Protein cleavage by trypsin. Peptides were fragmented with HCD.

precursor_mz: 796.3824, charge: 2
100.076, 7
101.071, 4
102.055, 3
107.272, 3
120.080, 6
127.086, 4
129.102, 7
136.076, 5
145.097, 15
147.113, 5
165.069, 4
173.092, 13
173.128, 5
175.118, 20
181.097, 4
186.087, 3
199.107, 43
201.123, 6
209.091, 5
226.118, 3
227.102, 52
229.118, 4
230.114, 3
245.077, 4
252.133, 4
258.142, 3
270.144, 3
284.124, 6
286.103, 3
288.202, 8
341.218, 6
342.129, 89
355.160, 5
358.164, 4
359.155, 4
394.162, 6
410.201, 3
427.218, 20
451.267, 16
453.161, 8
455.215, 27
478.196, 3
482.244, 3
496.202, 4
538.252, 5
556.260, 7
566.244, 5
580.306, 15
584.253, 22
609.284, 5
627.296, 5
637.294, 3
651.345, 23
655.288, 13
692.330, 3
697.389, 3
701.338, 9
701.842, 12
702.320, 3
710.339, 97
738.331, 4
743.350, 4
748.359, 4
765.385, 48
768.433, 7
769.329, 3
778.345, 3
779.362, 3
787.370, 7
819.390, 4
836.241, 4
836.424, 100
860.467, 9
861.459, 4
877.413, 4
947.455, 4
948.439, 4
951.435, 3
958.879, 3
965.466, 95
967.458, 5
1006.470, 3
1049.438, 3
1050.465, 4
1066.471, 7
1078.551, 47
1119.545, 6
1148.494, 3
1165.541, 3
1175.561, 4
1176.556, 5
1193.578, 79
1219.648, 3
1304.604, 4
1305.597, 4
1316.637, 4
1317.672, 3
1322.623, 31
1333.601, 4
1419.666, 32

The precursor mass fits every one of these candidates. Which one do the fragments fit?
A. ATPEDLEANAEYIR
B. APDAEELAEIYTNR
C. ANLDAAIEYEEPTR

Candidate A, ATPEDLEANAEYIR. Totals of matched b and y ions: 16 for A, 3 for B and 2 for C.

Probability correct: 99%
Interpreted peaks: Imm-E = 102.055, Imm-Y = 136.076, a2 = 145.097, b2 = 173.092, y1 = 175.118, internal TP-H2O = 181.097, internal AN = 186.087, internal TP = 199.107, internal DL-CO = 201.123, internal PE-H2O = 209.091, internal PE = 227.102, internal DL = 229.118, internal ED = 245.077, b3-H2O = 252.133, b3 = 270.144, y2 = 288.202, internal PED = 342.129, y7-NH3(2+) = 410.201, y3 = 451.267, internal PEDL = 455.215, b5-H2O = 496.202, y4 = 580.306, internal PEDLE = 584.253, b6-H2O = 609.284, b6 = 627.296, y5 = 651.345, internal PEDLEA = 655.288, y12-H2O(2+) = 701.338, y12-H2O(2+)+i = 701.842, y12(2+) = 710.339, b7-H2O = 738.331, y6-NH3 = 748.359, y6 = 765.385, prec-H2O(2+) = 787.370, y7-NH3 = 819.390, y7 = 836.424, y8-H2O = 947.455, y8-NH3 = 948.439, y8 = 965.466, y9 = 1078.551, y10-H2O = 1175.561, y10-NH3 = 1176.556, y10 = 1193.578, y11-H2O = 1304.604, y11-NH3 = 1305.597, y11 = 1322.623, y12 = 1419.666